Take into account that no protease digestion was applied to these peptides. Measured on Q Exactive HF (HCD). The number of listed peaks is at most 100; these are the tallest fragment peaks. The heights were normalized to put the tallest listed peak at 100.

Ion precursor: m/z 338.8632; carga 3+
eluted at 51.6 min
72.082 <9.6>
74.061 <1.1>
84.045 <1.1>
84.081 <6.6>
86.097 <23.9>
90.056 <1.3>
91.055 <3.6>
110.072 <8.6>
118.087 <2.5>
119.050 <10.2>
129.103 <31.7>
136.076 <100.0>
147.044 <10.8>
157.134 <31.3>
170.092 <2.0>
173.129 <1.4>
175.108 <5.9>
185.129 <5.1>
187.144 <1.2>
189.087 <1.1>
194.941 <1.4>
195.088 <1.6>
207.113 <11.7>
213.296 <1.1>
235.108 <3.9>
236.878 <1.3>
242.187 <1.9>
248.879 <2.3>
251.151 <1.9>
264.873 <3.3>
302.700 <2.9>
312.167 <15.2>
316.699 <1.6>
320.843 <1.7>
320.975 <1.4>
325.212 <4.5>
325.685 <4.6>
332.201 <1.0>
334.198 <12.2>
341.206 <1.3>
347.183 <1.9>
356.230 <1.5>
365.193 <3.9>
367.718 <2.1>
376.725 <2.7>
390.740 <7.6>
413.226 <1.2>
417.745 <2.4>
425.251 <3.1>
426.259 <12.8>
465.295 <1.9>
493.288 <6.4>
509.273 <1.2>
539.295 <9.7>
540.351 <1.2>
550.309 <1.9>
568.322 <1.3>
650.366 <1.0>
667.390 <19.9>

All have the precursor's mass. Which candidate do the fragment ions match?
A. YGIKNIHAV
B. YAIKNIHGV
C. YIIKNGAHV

Which one? B, YAIKNIHGV. Matched b and y ions per candidate: 3 for A, 10 for B and 2 for C.

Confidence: confident
What each peak is: y1 (118.087) | y2 (175.108) | y3 (312.167) | y4 (425.251) | y5 (539.295) | y6 (667.390) | y6++ (334.198) | y7++ (390.740) | y8++ (426.259) | b2 (235.108) | y6-NH3 (650.366) | y6-NH3++ (325.685) | y8-NH3++ (417.745) | a2 (207.113) | int(AI-CO) (157.134) | int(AI) (185.129) | int(HG) (195.088) | int(IK) (242.187) | int(IH) (251.151) | int(IKN) (356.230) | int(NIH) (365.193) | int(KNIH) (493.288) | immonium V (72.082) | immonium K-NH3 (84.081) | immonium L/I (86.097) | immonium H (110.072) | immonium Y (136.076)